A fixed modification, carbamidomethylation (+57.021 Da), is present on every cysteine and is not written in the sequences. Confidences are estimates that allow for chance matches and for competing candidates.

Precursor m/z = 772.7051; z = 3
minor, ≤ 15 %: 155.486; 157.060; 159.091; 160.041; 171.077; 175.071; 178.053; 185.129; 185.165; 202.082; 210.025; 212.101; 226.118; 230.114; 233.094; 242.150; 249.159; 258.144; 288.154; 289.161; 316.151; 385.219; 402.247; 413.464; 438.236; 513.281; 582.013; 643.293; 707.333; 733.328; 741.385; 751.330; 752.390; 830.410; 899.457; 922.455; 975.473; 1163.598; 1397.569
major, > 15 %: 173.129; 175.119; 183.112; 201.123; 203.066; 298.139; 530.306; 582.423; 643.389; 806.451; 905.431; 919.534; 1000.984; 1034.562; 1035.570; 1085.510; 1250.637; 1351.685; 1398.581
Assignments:
175.119: y1
289.161: y2
402.247: y3
530.306: y4
643.389: y5
806.451: y6
919.534: y7
1034.562: y8
1163.598: y9
1250.637: y10
1351.685: y11
1000.984: y17²⁺
203.066: b2
316.151: b3
1397.569: b13
385.219: y3-NH3
513.281: y4-NH3
298.139: b3-H2O
175.071: a2
288.154: a3
173.129: SI-CO internal
183.112: SI-H2O internal
201.123: SI internal
233.094: TM internal
242.150: LQ internal
1035.570: y8 iso1
Peptide call: DSISTMSDKTSEDLYLQLNR - 0.99
PTMs: none
Elemental formula: C96H158N26O38S
Precursor mass error: -0.7 ppm
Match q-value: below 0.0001
Protein match: Motile sperm domain-containing protein 2 (Mospd2, Q9CWP6)
Taxon: Mus musculus

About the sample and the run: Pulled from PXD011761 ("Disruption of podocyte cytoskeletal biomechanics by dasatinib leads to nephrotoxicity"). The sample under study is from Mus musculus. Recorded for this sample: strain: conditionally immortalized mouse podocyte line; material: differentiated podocytes (cultured cells); treatment: dasatinib; dose: 2 µM; time: 1 h treatment; extract: phosphotyrosine immunoprecipitation, in-gel trypsin digest. Digestion enzyme: trypsin. Instrument of acquisition: Q Exactive.